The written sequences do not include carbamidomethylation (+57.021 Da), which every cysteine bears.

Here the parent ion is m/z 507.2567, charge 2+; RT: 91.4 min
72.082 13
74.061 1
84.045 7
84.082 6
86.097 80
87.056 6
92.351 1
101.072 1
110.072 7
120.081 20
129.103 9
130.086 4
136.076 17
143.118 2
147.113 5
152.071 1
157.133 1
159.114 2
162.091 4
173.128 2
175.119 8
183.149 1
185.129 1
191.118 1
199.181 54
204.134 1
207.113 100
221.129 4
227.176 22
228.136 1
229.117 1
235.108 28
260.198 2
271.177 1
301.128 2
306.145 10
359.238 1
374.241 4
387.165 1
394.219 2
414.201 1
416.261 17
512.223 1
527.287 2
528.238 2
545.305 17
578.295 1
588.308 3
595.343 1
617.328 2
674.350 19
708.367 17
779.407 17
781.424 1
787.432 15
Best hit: SFAYEGALR
Est. probability: 0.99
Precursor error: +1.0 ppm; Matched intensity: 62%
Labelled peaks:
a2 207.113
L/I immonium 86.097
b2 235.108
F immonium 120.081
y4 416.261
y5 545.305
y6 708.367
Y immonium 136.076
y7 779.407
b3 306.145
y1 175.119
E-H2O immonium 84.045
y2-NH3 271.177
int AL 185.129
int AL-CO 157.133
y3 359.238

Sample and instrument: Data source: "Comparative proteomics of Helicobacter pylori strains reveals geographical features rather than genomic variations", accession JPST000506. Experimental condition: organism: Helicobacter pylori. Proteins were cut into peptides with trypsin.